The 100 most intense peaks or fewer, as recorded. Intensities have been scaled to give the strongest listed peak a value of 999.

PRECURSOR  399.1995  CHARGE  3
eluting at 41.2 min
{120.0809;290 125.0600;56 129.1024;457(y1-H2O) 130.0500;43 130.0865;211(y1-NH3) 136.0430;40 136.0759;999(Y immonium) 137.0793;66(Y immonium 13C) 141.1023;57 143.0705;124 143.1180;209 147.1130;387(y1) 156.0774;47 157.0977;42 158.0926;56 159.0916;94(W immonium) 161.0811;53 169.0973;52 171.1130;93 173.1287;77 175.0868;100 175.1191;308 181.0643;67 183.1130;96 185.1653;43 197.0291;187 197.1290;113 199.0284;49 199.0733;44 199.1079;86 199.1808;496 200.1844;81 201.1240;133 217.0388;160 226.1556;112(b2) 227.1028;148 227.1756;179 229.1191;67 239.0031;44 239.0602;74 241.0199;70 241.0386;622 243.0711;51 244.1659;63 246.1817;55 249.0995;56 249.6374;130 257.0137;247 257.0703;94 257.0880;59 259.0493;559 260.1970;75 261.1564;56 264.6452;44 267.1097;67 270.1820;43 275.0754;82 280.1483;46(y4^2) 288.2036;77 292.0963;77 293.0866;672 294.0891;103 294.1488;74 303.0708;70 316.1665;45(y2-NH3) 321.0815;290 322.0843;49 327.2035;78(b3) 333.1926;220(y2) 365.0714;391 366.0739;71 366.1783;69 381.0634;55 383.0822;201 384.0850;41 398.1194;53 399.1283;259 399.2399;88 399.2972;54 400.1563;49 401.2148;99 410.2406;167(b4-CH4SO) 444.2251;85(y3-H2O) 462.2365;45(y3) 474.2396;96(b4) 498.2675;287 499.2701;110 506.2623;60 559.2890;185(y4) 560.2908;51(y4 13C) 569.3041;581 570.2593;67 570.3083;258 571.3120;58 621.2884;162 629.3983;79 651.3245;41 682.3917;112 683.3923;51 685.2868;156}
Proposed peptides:
#1 KPTM[Oxidation]YPEWK - 0.99
Chemical formula: C56H82N12O15S; Calculated monoisotopic mass: 1194.5743 Da; Explained intensity: 23%; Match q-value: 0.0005; Source protein: Protein kinase C delta type (PRKCD, Q05655); Taxon: Homo sapiens; Order taken from the database: K1-P2

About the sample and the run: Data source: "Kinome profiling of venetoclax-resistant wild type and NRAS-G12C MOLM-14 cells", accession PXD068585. The specimen is from Homo sapiens. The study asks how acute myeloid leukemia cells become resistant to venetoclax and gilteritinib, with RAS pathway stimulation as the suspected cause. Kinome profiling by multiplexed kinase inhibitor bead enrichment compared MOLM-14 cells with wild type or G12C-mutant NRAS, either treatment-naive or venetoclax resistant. Sample conditions: strain: MOLM-14; material: cells; genotype: NRAS G12C; extract: multiplexed kinase inhibitor bead enrichment. The digest was prepared with trypsin. Instrument: Q Exactive HF (fragmentation by HCD).